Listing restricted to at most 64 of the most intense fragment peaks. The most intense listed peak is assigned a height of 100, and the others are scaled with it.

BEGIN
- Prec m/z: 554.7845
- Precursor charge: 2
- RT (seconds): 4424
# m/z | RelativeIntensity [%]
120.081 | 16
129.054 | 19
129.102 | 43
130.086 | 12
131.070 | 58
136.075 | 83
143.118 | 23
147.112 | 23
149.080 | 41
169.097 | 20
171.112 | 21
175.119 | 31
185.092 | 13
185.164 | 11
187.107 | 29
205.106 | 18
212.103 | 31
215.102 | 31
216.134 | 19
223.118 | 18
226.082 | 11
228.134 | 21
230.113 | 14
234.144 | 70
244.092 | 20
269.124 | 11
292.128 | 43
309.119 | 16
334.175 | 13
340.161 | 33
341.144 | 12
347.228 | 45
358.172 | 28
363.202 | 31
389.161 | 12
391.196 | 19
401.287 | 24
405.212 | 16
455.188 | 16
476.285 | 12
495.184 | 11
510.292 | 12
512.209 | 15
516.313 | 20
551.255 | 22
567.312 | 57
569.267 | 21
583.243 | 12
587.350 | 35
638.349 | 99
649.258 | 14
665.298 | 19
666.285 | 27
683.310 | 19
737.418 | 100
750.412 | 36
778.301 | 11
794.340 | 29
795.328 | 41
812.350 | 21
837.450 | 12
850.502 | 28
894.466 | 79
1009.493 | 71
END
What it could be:
- VDGSYADLIR, 99%
Molecular formula: C48H77N13O17
Monoisotopic mass: 1107.5560 Da
Intensity explained: 25%
Taxon: Marchantia polymorpha
Neutral mass: 1107.554 Da
Order taken from the database: none
Peaks accounted for: 136.075 = Y immonium, 175.119 = y(1), 187.107 = a(2), 215.102 = b(2), 341.144 = b(4)-18, 401.287 = y(3), 516.313 = y(4), 587.350 = y(5), 750.412 = y(6), 837.450 = y(7), 894.466 = y(8), 1009.493 = y(9)

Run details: The sample comes from Marchantia polymorpha. Enzyme: trypsin. Instrument: Orbitrap Exploris 480, HCD.